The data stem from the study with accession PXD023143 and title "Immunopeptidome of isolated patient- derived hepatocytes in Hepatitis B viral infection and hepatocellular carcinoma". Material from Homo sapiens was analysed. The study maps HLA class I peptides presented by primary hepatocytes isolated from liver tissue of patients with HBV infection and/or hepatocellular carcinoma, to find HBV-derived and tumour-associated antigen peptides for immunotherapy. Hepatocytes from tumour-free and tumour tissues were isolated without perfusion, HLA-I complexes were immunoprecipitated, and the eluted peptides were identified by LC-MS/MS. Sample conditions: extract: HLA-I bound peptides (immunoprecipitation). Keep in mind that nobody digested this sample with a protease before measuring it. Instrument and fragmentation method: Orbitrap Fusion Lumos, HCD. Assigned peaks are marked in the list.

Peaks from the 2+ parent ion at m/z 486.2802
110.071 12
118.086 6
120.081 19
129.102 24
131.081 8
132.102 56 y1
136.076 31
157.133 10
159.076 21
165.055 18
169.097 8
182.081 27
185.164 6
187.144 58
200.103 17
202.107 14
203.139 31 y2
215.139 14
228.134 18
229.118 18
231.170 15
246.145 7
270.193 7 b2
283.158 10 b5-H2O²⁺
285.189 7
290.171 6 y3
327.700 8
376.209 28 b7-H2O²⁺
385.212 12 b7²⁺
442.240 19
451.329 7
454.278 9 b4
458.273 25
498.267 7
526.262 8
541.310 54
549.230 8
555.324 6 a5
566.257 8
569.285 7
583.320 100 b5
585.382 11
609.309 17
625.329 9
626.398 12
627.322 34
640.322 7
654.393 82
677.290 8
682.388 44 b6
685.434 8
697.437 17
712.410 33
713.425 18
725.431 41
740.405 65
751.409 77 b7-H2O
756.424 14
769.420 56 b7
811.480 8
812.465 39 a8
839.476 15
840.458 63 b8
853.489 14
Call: RLPSEVSAL - 99%
Modifications: none; Chemical formula: C42H74N12O14; Calculated monoisotopic mass: 970.5447 Da; Precursor mass error: +1.1 ppm; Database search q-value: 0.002; Observed mass: 970.546 Da; Order not fixed by the main ion series: R1-L2, P3-S4
Likely also present: RVADVIAQV [z=2] - 118.086 is y1, 246.145 is y2, 442.240 is b4, 541.310 is b5, 654.393 is b6, 725.431 is b7, 853.489 is b8